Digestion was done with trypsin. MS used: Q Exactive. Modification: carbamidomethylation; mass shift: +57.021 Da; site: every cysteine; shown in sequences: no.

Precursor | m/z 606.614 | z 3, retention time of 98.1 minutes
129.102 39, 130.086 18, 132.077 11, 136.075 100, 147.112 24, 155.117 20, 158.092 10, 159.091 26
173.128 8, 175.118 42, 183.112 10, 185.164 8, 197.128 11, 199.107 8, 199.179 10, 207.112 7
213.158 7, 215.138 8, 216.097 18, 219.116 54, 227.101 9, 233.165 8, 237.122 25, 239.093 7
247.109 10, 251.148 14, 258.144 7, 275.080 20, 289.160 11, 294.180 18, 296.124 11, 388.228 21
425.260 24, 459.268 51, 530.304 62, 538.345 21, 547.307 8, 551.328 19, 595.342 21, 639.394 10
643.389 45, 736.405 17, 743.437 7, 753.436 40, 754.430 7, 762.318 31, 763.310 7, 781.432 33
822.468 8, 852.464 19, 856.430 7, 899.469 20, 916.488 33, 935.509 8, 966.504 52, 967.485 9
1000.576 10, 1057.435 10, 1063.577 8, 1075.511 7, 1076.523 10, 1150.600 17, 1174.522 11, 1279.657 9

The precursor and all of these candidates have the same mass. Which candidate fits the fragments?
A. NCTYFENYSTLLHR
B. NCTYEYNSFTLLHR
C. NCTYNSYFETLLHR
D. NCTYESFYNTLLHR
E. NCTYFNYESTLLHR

NCTYESFYNTLLHR (D).

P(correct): 0.99
Fragment annotation:
ion	m/z
y1 +R	175.12
y3 +LH	425.26
y4 +L	538.35
y5 +T	639.39
y6 +N	753.44
y7 +Y	916.49
y8 +F	1063.58
y9 +S	1150.60
y10 +E	1279.66
b2 +NC	275.08
y1-NH3	158.09
y6-NH3	736.41
y7-NH3	899.47
Imm-Y	136.08